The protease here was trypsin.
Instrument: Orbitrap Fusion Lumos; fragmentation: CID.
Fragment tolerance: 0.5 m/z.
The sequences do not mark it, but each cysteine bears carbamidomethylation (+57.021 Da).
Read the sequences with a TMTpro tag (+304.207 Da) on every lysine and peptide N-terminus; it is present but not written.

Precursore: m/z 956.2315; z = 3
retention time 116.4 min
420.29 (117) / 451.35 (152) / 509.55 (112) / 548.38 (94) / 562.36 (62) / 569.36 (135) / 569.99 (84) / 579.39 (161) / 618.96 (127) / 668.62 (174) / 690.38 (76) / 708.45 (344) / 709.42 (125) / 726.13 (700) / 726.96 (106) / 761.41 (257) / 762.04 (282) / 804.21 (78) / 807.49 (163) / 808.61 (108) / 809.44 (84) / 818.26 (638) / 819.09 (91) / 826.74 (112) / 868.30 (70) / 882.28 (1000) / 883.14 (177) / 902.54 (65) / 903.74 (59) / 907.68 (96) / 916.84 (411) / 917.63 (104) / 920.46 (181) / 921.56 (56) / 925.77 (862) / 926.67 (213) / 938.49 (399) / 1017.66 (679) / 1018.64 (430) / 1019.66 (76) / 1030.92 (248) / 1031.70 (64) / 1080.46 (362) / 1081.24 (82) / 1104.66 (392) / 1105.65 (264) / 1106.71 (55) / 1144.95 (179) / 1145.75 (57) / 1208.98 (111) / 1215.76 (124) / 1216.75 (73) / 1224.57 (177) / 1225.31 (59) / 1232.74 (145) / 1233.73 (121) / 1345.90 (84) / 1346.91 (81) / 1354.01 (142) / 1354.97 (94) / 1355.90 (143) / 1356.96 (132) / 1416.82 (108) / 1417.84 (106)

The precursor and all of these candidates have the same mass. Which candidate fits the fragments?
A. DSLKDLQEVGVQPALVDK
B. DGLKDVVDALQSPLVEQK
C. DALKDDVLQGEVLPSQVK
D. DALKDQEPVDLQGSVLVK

B, DGLKDVVDALQSPLVEQK. b and y ions matched: 6 for A, 25 for B, 5 for C and 5 for D.

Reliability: confident, 99%
Fragment matches:
b1: 420.29
y1: 451.35
y6^2+: 509.55
b5^2+: 569.36
y2: 579.39
b6^2+: 618.96
b7^2+: 668.62
y3-H2O: 690.38
y3: 708.45
y3 M+1: 709.42
b8^2+: 726.13
b9^2+: 761.41
y4: 807.49
y4 M+1: 808.61
b10^2+: 818.26
b11^2+: 882.28
y5-H2O: 902.54
y5: 920.46
y5 M+1: 921.56
b12^2+: 925.77
y6: 1017.66
y6 M+1: 1018.64
b14^2+: 1030.92
b15^2+: 1080.46
y7: 1104.66
y7 M+1: 1105.65
b16^2+: 1144.95
b17^2+: 1208.98
y17^2+: 1224.57
y8: 1232.74
y8 M+1: 1233.73
y9: 1345.90
y9 M+1: 1346.91
y10: 1416.82
y10 M+1: 1417.84